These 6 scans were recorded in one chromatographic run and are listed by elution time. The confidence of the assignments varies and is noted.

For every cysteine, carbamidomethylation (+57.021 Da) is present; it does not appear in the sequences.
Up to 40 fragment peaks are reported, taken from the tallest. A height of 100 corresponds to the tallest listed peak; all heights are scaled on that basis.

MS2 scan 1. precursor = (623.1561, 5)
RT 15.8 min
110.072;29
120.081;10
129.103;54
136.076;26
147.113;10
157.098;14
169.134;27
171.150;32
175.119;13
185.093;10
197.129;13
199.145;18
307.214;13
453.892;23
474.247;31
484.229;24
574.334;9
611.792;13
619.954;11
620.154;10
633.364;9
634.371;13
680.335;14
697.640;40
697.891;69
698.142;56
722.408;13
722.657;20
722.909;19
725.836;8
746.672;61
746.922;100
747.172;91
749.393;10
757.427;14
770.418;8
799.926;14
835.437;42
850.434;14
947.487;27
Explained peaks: {"175.119": "y(1) +R", "634.371": "y(6)", "633.364": "y(12) 2+", "307.214": "b(3)-H2O", "120.081": "imm F"}
What it could be:
1. KPVPARPPPPTNFPPPRPPPPSRPAPPPR (low)

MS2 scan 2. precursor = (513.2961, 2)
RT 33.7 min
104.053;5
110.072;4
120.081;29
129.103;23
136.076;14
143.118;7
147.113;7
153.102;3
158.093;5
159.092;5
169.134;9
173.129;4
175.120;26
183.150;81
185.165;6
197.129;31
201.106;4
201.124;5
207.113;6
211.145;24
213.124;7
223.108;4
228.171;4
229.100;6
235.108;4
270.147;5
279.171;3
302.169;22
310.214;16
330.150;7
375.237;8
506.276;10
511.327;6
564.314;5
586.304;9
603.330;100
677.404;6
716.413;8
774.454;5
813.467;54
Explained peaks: {"175.120": "y(1) +R", "375.237": "y(3) +TV", "506.276": "y(4) +M", "603.330": "y(5) +P", "302.169": "y(5) 2+", "716.413": "y(6) +L", "813.467": "y(7) +P", "213.124": "b(2) +[+42.0106]-AV", "158.093": "y(1)-NH3", "586.304": "y(5)-NH3", "169.134": "internal VP-CO", "173.129": "internal TV-CO", "183.150": "internal PL-CO", "197.129": "internal VP", "201.106": "internal PM-CO", "201.124": "internal TV", "211.145": "internal PL", "229.100": "internal PM", "310.214": "internal VPL", "330.150": "internal PMT", "104.053": "imm M"}
What it could be:
1. [+42.0106]-AVPLPMTVR (very high)

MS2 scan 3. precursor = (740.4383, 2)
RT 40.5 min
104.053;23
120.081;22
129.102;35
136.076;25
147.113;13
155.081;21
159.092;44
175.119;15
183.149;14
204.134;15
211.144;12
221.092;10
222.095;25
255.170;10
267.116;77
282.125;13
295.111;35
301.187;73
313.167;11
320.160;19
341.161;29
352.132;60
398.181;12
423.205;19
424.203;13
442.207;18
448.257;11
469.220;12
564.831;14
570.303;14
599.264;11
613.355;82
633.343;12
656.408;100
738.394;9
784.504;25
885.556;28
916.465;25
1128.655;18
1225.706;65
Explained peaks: {"175.119": "y(1) +R", "656.408": "y(6)", "784.504": "y(7) +K", "885.556": "y(8) +T", "1128.655": "y(10) +GW", "564.831": "y(10) 2+", "1225.706": "y(11) +P", "613.355": "y(11) 2+", "255.170": "b(2) +[+42.0106]-LV", "341.161": "internal PGW", "442.207": "internal PGWT", "570.303": "internal PGWTK", "159.092": "imm W"}
What it could be:
1. [+42.0106]-LVPGWTKPITIGR (very high)
Apparently also in the isolation window: MYGVLPWNAFPGK (2+), giving y(1) 147.113, y(2) 204.134, b(2) 295.111, y(3) 301.187, b(3) 352.132, y(4) 448.257, y(8) 916.465

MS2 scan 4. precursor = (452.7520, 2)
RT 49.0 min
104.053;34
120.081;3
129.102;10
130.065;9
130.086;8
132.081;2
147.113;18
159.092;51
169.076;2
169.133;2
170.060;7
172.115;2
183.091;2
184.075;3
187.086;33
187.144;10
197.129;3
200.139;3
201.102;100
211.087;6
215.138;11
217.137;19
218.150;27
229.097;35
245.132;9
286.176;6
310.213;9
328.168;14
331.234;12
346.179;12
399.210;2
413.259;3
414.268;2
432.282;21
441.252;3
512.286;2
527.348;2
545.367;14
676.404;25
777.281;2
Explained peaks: {"147.113": "y(1) +K", "218.150": "y(2) +A", "331.234": "y(3) +L", "432.282": "y(4) +T", "545.367": "y(5) +L", "676.404": "y(6) +M", "229.097": "b(1) +[+42.0106]-W", "129.102": "y(1)-H2O", "130.086": "y(1)-NH3", "200.139": "y(2)-H2O", "414.268": "y(4)-H2O", "201.102": "a(1)", "187.144": "internal LT-CO", "197.129": "internal LT-H2O", "215.138": "internal LT", "217.137": "internal ML-CO", "245.132": "internal ML", "286.176": "internal TLA", "328.168": "internal MLT-H2O", "346.179": "internal MLT", "104.053": "imm M", "159.092": "imm W"}
What it could be:
1. [+42.0106]-WMLTLAK (very high)

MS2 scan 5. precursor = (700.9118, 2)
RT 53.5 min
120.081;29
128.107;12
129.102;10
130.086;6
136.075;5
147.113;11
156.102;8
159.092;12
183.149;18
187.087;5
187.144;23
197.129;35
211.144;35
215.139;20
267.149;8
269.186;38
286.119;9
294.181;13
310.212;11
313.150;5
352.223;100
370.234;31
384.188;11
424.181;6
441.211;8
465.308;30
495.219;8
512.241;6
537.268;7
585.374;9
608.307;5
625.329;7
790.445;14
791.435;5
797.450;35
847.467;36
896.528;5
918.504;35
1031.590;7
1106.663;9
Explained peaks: {"147.113": "y(1) +K", "294.181": "y(2) +F", "790.445": "y(7)", "847.467": "y(8) +G", "918.504": "y(9) +A", "1031.590": "y(10) +L", "156.102": "b(1) +[+42.0106]-I", "269.186": "b(2) +I", "370.234": "b(3) +T", "129.102": "y(1)-H2O", "130.086": "y(1)-NH3", "352.223": "b(3)-H2O", "465.308": "b(4)-H2O", "128.107": "a(1)", "187.144": "internal IT-CO", "197.129": "internal IT-H2O", "215.139": "internal IT", "313.150": "internal PTN", "384.188": "internal PTNA", "120.081": "imm F"}
What it could be:
1. [+42.0106]-IITLAGPTNAIFK (very high)

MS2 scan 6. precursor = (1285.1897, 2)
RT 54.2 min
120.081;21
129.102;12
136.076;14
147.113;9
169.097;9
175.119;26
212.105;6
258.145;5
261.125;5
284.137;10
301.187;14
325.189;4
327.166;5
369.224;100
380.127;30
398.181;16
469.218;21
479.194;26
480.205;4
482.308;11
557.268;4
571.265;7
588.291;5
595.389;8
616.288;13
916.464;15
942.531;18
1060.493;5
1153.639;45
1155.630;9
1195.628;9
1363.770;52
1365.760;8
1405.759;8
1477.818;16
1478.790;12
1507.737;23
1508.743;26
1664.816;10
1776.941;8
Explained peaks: {"175.119": "y(1) +R", "369.224": "y(3) +PP", "482.308": "y(4) +L", "595.389": "y(5) +L", "942.531": "y(8) +PSY", "1153.639": "y(10) +PN", "1363.770": "y(12) +PL", "1477.818": "y(13) +N", "212.105": "internal NP", "258.145": "internal SGL", "325.189": "internal LNP", "120.081": "imm F", "136.076": "imm Y"}
What it could be:
1. [+42.0106]-FSTSGLSISGLNPLPNPSYLLPPR (high)

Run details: The biological material was derived from Homo sapiens. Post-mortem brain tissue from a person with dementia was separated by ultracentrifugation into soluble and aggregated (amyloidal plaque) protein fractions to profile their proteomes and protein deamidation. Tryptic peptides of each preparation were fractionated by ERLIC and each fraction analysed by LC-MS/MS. Experimental condition: run type: fraction series; material: post-mortem brain tissue; clinical group: dementia; fraction: ERLIC fraction 04. Proteolytic enzyme: trypsin. Frag. method: HCD.